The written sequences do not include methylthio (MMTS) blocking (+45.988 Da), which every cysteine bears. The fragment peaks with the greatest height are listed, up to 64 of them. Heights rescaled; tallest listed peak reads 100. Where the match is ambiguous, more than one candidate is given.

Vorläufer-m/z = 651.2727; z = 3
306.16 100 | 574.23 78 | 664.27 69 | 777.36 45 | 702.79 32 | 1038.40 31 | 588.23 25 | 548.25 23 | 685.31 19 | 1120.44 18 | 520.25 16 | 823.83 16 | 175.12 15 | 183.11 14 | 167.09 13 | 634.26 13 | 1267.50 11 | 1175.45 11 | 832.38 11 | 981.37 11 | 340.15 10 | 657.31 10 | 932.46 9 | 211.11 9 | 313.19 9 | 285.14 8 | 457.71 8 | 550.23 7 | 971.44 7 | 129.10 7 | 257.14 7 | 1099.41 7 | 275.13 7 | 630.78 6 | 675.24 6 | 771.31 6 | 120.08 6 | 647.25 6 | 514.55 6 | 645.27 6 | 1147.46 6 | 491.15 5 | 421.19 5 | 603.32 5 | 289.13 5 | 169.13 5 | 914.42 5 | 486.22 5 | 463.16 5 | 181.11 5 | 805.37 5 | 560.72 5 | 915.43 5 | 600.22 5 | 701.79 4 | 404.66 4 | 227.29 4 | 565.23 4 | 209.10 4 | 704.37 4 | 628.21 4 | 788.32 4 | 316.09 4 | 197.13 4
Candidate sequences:
1) [Gln->pyro-Glu]-QVEAHHFCGHINEDMR (99%)
Elemental formula: C81H118N26O25S3 | Theoretical neutral mass: 1950.7924 Da | Share of listed intensity explained: 76% | Bond coverage: 14 of 15 | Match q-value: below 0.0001
Labelled peaks: 175.12 [y1], 306.16 [y2], 421.19 [y3], 550.23 [y4], 664.27 [y5], 777.36 [y6], 914.42 [y7], 457.71 [y7^2+], 971.44 [y8], 486.22 [y8^2+], 1120.44 [y9], 560.72 [y9^2+], 1267.50 [y10], 634.26 [y10^2+], 702.79 [y11^2+], 771.31 [y12^2+], 211.11 [b2], 340.15 [b3], 548.25 [b5], 685.31 [b6], 832.38 [b7], 981.37 [b8], 1038.40 [b9], 1175.45 [b10], 588.23 [b10^2+], 701.79 [b12^2+], 823.83 [b14^2+], 289.13 [y2-NH3], 647.25 [y5-NH3], 183.11 [a2], 520.25 [a5], 657.31 [a6], 1147.46 [a10], 645.27 [precursor-H2O^3+], 181.11 [internal AH-CO], 209.10 [internal AH], 257.14 [internal HF-CO], 275.13 [internal HH], 285.14 [internal HF], 491.15 [internal HFCG], 120.08 [imm(F)]

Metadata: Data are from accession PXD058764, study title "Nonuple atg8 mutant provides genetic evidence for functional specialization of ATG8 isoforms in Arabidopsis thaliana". Species of origin: Arabidopsis thaliana. Sample details: strain: Col-0; material: seedlings, 7-day-old; extract: streptavidin pull-down of biotinylated proteins, on-bead trypsin digest. The proteins had been digested by trypsin. Which instrument and fragmentation? Orbitrap Exploris 480 and HCD.